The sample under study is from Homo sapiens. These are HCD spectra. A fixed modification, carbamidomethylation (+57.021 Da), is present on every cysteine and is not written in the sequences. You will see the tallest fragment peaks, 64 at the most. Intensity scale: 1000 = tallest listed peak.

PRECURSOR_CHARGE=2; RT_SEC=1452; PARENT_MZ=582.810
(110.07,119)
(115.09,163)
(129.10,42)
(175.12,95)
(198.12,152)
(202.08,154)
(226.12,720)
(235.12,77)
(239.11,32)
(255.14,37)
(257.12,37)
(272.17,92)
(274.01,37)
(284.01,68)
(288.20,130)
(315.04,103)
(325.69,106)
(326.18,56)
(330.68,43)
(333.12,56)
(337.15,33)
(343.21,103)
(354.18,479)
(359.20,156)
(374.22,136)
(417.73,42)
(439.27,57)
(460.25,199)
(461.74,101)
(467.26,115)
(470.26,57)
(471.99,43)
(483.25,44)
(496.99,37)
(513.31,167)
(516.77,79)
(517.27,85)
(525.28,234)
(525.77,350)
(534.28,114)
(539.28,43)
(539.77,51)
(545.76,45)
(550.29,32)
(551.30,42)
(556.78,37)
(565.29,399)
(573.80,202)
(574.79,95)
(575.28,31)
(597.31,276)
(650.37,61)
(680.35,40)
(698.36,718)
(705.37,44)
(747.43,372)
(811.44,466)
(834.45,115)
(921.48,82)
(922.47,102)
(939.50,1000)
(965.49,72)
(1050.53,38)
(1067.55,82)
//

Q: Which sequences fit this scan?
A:
1) PQQITHTSPR, very high, 99%

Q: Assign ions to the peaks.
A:
m/z 110.07: imm H
m/z 175.12: y1
m/z 198.12: a2
m/z 226.12: b2
m/z 239.11: internal-TH
m/z 255.14: y2-NH3
m/z 257.12: internal-QQ
m/z 272.17: y2
m/z 326.18: a3
m/z 337.15: b3-NH3
m/z 354.18: b3
m/z 359.20: y3
m/z 439.27: a4
m/z 460.25: y4
m/z 461.74: y8-NH3(2+)
m/z 467.26: b4
m/z 470.26: y8(2+)
m/z 525.28: y9-H2O(2+)
m/z 525.77: y9-NH3(2+)
m/z 534.28: y9(2+)
m/z 550.29: b5-H2O
m/z 573.80: parent-H2O(2+)
m/z 597.31: y5
m/z 680.35: y6-H2O
m/z 698.36: y6
m/z 705.37: b6
m/z 811.44: y7
m/z 921.48: y8-H2O
m/z 922.47: y8-NH3
m/z 939.50: y8
m/z 1050.53: y9-NH3
m/z 1067.55: y9

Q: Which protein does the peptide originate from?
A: Histone deacetylase complex subunit SAP130 (SAP130, Q9H0E3), residues 435 to 444.

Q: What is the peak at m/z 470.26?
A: The ion at m/z 470.26 is y8(2+), corresponding to the last 8 residues (QITHTSPR), charge 2+.

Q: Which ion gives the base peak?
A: At m/z 939.50 the ion is y8, which denotes the last 8 residues (QITHTSPR), charge 1+.